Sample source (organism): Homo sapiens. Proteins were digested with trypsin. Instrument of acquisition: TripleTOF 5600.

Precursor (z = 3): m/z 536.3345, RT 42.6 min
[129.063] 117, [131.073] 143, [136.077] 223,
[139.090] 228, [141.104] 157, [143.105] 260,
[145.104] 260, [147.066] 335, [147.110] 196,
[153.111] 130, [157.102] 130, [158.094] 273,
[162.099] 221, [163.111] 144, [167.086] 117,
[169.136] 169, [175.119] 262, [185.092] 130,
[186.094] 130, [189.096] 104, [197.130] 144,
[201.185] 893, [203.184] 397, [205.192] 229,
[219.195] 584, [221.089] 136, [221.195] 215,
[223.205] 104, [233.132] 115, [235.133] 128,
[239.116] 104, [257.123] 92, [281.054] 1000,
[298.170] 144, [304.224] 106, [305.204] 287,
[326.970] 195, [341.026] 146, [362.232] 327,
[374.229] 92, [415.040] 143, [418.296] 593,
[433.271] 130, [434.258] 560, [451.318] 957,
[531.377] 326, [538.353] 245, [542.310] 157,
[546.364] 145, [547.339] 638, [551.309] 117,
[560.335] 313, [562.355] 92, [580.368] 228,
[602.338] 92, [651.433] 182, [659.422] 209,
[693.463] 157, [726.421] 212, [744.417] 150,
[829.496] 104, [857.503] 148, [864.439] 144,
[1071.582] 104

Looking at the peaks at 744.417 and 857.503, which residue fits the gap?
Gap: 113.086 | Match: leucine or isoleucine (L/I) | Residue mass: 113.084

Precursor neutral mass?
By the relation M = (m/z − 1.00728) × 3, M is 1605.982 Da.

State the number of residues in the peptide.
Residues: 10.

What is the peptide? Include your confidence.
[+304.2054]-GPTPSLVLSK[+304.2054] (0.99)

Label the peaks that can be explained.
ion	m/z
y1	451.318
b1	362.232
b3	560.335
y2	538.353
y3	651.433
b5	744.417
b6	857.503

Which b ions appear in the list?
b1, b3, b5 and b6.

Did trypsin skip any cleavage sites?
None present.

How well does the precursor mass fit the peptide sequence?
-6.1 ppm, based on a calculated m/z of 536.3378.